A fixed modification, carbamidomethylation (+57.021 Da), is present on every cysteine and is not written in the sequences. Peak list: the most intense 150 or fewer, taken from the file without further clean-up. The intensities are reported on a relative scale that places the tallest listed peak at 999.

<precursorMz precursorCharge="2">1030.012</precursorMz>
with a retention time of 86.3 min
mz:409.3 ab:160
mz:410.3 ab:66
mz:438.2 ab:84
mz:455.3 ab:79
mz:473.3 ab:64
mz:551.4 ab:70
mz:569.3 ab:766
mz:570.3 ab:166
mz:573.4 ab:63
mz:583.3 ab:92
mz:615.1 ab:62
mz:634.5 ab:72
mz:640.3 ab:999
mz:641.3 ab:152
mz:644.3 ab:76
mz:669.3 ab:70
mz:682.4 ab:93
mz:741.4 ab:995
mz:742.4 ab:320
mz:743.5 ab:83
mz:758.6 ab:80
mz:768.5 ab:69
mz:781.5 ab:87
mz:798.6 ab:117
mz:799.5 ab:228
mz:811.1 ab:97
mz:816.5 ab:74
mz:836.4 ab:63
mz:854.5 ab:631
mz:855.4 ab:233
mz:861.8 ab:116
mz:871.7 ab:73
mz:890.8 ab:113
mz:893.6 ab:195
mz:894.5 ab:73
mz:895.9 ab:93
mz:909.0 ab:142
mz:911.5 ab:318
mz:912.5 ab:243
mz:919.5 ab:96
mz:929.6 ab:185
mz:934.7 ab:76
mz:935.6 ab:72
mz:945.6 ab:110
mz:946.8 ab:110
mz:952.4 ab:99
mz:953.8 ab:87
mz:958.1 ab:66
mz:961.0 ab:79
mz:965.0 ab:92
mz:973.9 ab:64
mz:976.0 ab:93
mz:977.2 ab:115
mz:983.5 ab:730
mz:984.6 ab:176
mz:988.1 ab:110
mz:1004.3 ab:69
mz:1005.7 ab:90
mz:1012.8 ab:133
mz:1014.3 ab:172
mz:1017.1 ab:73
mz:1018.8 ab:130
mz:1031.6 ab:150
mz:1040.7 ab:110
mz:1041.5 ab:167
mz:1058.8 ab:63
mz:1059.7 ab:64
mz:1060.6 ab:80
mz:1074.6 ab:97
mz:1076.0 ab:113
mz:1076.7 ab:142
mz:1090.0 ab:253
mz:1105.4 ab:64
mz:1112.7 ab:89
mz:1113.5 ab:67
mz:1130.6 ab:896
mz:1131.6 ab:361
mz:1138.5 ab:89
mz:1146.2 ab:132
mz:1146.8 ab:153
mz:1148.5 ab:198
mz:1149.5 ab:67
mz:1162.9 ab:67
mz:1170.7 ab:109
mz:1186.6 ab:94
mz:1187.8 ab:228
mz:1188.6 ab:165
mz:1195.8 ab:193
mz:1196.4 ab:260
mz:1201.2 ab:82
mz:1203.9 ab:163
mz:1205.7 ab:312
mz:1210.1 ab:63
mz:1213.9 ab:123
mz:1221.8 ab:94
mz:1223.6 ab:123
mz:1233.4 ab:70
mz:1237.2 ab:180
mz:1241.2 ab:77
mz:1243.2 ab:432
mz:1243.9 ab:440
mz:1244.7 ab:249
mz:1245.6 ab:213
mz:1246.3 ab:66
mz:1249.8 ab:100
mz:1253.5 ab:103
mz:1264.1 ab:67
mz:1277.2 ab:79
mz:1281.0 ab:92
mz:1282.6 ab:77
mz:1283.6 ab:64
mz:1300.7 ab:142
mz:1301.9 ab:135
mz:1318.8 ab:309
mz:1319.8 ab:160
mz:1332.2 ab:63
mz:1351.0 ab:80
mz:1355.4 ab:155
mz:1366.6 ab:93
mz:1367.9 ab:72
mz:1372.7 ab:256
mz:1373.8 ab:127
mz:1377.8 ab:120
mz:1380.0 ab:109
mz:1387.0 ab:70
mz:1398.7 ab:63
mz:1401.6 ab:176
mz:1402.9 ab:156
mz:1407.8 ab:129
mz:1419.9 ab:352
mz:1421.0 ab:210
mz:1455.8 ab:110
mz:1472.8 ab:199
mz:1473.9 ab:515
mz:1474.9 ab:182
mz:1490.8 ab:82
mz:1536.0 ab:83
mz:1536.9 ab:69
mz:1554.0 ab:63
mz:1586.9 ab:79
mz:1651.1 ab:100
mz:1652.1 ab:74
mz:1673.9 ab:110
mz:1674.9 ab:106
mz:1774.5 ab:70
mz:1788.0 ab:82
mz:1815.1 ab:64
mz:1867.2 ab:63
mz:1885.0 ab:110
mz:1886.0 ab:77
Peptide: SNALSLTELFELTACYAR
Assignment confidence: very high
Mods: only the fixed ones
Formula: C90H143N23O30S
Monoisotopic mass: 2058.0092 Da
Intensity explained: 50%
Backbone bonds with an ion: 13 of 17
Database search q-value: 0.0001
Protein match: Uncharacterized protein (Tb09.160.3220, Q38F80)
Protein positions: 453-470
Measured neutral mass: 2058.009 Da
Assigned peaks: y3 = 409.3 | y4 = 569.3 | y5 = 640.3 | y6 = 741.4 | y7 = 854.5 | y8 = 983.5 | y9 = 1130.6 | y10 = 1243.9 | y11 = 1372.7 | y12 = 1473.9 | y13 = 1586.9 | y14 = 1673.9 | b5 = 473.3 | b8 = 816.5 | b9 = 929.6 | b10 = 1076.7 | b11 = 1205.7 | b12 = 1318.8 | b13 = 1419.9 | b14 = 1490.8 | b17 = 1885.0 | y9-NH3 = 1113.5 | y12-H2O = 1455.8 | b5-H2O = 455.3 | b7-H2O = 669.3 | b8-NH3 = 799.5 | b9-H2O = 911.5 | b10-NH3 = 1059.7 | b12-H2O = 1300.7 | b14-H2O = 1472.8 | y4 isotope = 570.3 | y5 isotope = 641.3 | y6 isotope = 742.4 | y7 isotope = 855.4 | y8 isotope = 984.6 | y9 isotope = 1131.6 | b12-H2O isotope = 1301.9 | b12 isotope = 1319.8 | y11 isotope = 1373.8 | b13 isotope = 1421.0 | y12 isotope = 1474.9 | y14 isotope = 1674.9 | b17 isotope = 1886.0

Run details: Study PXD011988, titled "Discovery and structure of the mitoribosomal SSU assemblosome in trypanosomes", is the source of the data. The sample was sourced from Trypanosoma brucei brucei TREU927. Sample conditions: strain: TREU927; material: affinity-purified mitoribosomal small subunit assembly intermediate. Enzyme: trypsin. The spectra were recorded on LTQ Orbitrap Elite. Expect fragment mass errors of up to 0.5 m/z.